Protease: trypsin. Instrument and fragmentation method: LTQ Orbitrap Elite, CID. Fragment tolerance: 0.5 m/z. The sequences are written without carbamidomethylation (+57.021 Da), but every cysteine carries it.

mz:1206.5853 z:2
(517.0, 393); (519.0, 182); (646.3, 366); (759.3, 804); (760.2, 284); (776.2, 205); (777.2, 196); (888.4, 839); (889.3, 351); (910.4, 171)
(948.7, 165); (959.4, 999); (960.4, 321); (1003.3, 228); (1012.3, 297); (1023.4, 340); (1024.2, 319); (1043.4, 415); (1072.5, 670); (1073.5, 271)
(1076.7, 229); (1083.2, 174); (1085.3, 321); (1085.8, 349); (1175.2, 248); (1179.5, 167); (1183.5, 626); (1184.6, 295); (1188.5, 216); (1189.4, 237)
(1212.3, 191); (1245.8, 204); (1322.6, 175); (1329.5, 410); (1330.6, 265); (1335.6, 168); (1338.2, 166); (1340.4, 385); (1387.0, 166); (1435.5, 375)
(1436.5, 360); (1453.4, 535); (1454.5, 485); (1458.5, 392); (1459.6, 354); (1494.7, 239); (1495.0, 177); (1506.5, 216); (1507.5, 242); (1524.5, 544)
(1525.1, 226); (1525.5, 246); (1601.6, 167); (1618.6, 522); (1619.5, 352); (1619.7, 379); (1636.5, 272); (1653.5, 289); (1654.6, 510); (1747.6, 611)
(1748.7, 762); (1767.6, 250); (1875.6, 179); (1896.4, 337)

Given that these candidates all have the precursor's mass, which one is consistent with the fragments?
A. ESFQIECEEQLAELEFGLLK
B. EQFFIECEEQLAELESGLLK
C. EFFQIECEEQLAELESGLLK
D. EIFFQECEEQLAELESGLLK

D fits best.

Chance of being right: 0.99
Peaks accounted for: 959.4 = y9; 888.4 = y8; 759.3 = y7; 1072.5 = y10; 1747.6 = y15; 1524.5 = b12; 1453.4 = b11; 1618.6 = y14; 1454.5 = b11 13C; 1329.5 = y12; 1458.5 = y13; 1340.4 = b10; 1435.5 = b11-H2O; 646.3 = y6; 1436.5 = b11-H2O 13C; 1459.6 = y13 13C; 1619.5 = y14 13C; 889.3 = y8 13C; 960.4 = y9 13C; 1085.3 = y18^2; 1012.3 = y17^2; 1653.5 = b13; 760.2 = y7 13C; 1636.5 = b13-NH3; 1073.5 = y10 13C; 1330.6 = y12 13C; 1507.5 = b12-NH3; 1506.5 = b12-H2O; 776.2 = b6-H2O; 1212.3 = b9; 519.0 = b4-H2O; 1875.6 = y16; 1083.2 = b8; 1601.6 = y14-NH3